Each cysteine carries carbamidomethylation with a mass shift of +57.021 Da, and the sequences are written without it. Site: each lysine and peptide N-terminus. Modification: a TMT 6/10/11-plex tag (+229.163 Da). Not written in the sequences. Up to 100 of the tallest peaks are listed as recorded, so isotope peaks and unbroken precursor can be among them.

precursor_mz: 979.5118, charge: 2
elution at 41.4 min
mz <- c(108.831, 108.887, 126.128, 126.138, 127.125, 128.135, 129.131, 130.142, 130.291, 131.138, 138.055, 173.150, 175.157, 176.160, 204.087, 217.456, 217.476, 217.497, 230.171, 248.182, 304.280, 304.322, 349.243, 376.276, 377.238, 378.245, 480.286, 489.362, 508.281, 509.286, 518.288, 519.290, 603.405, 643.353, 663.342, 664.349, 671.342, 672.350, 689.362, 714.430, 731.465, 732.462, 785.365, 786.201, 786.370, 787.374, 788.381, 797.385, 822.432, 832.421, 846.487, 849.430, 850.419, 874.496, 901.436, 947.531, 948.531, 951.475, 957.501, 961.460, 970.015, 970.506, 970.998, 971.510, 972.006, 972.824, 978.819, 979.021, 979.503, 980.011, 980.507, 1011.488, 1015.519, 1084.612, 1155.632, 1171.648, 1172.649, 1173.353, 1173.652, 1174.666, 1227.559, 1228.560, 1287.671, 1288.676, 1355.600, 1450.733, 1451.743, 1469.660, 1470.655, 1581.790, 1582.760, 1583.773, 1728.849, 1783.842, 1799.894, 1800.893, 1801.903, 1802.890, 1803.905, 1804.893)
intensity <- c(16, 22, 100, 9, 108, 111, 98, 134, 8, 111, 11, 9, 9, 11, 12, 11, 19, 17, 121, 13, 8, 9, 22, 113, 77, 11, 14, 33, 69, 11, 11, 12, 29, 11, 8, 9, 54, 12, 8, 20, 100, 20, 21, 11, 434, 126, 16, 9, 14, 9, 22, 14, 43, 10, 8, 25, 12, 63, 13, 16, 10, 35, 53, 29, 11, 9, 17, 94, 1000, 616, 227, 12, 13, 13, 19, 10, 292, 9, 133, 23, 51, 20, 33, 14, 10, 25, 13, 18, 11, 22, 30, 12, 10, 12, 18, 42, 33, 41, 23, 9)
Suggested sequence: FMYDPQTDQNIK (99%)
PTMs: only the fixed ones
Formula: C82[13C]8H138N18[15N]2O26S
Monoisotopic mass: 1957.0021 Da
Cleavages seen: 10 of 11
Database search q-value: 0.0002
Protein match: Ubiquitin carboxyl-terminal hydrolase 7 (Usp7, Q4VSI4)
Location: 410-421
Organism: Rattus norvegicus
Observed mass: 1957.009 Da
Order taken from the database: P5-Q6
Assigned peaks:
reporter ion	126.128
reporter ion	127.125
reporter ion	128.135
reporter ion	129.131
reporter ion	130.142
reporter ion	131.138
cleaved tag	230.171
a1	349.243
y1	376.276
b1	377.238
b1 iso1	378.245
a2	480.286
y2	489.362
b2	508.281
b2 iso1	509.286
y3	603.405
a3	643.353
b3	671.342
b3 iso1	672.350
y4-NH3	714.430
y4	731.465
y4 iso1	732.462
b4	786.370
b4 iso1	787.374
b4 iso2	788.381
y5	846.487
y6	947.531
y6 iso1	948.531
p-H2O²⁺	970.506
p-NH3²⁺	970.998
b6	1011.488
y8-NH3	1155.632
y8	1172.649
y8 iso1	1173.652
b8	1227.559
b8 iso1	1228.560
y9	1287.671
y9 iso1	1288.676
b9	1355.600
y10	1450.733
y10 iso1	1451.743
b10	1469.660
b10 iso1	1470.655
y11	1581.790
b11	1582.760
b11 iso1	1583.773

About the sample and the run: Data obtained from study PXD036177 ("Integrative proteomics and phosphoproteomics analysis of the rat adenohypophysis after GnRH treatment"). The sample was prepared from Rattus norvegicus. Sample conditions: material: adenohypophysis; multiplexed conditions: negative control and GnRH (gonadorelin) treated. Digested with trypsin. MS2 spectra: HCD, acquired on Q Exactive HF.